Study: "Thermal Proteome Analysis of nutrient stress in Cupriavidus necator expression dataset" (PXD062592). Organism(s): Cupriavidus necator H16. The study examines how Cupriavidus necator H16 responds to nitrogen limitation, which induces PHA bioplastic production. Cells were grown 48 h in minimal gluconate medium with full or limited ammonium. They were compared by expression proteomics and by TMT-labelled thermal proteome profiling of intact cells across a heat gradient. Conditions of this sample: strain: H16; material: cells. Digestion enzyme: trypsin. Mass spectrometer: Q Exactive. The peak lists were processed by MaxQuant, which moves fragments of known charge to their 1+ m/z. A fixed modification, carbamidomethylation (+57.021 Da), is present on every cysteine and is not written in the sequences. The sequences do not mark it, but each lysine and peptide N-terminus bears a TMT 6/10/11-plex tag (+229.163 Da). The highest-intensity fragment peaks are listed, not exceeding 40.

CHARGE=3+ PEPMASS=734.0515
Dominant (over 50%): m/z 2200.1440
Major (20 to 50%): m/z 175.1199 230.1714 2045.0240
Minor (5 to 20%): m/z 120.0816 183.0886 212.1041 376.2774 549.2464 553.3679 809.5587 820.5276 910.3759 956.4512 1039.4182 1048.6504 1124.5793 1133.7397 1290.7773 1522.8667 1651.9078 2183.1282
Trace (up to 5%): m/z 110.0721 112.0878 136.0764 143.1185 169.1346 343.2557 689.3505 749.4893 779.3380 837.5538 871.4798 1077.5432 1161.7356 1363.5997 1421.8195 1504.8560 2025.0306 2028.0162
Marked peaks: immonium R-NH3 at 112.0878; y1 at 175.1199; cleaved tag at 230.1714; b1 at 343.2557; y4 at 549.2464; b3-NH3 at 553.3679; b5-NH3 at 749.4893; y6 at 779.3380; a6 at 809.5587; b6-NH3 at 820.5276; b6 at 837.5538; y7 at 910.3759; y8 at 1039.4182; b8 at 1048.6504; a9 at 1133.7397; b9 at 1161.7356; b10 at 1290.7773; y11 at 1363.5997; b11 at 1421.8195; b12-H2O at 1504.8560; b12 at 1522.8667; b13 at 1651.9078; parent at 2200.1440
ID: IARPVAPNLEMTEVCDR
How sure: very strong
Other candidates: none
Monoisotopic mass: 2199.1343 Da
Backbone bonds with an ion: 9 of 16
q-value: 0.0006
From protein: 3-octaprenyl-4-hydroxybenzoate carboxy-lyase (ubiD, Q0K7T5)
Residues: 22-38
Taxon: Cupriavidus necator
Observed mass: 2199.133 Da